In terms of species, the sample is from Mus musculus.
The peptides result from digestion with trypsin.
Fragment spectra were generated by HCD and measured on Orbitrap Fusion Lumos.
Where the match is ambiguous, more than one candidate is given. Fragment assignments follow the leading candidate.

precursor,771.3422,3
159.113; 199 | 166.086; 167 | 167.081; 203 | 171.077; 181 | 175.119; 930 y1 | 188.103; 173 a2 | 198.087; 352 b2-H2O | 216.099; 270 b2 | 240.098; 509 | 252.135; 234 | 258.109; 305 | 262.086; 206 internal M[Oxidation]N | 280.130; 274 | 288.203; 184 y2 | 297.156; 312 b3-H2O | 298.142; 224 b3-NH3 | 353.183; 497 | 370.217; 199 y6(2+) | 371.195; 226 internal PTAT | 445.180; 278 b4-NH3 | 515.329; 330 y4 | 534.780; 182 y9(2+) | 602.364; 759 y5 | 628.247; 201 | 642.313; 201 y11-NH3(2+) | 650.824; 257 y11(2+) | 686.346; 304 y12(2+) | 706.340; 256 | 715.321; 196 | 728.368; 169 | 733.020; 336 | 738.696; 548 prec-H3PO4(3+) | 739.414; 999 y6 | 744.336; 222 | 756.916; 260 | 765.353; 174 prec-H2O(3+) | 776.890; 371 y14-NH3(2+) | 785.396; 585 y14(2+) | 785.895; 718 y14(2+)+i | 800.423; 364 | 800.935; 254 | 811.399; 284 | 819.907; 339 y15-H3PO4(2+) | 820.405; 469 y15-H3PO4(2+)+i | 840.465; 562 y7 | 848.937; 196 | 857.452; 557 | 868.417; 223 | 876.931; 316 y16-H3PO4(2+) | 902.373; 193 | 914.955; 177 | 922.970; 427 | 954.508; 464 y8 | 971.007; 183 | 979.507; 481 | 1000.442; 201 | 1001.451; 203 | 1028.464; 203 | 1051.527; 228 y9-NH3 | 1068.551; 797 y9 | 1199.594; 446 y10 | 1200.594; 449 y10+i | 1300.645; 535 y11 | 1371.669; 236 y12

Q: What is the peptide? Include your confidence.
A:
* QSVM[Oxidation]NS[Phospho]PTATMNNTHSNILR (confidence 0.99)

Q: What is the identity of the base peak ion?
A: The ion y6 gives the peak at m/z 739.414; it corresponds to the last 6 residues (HSNILR), charge 1+.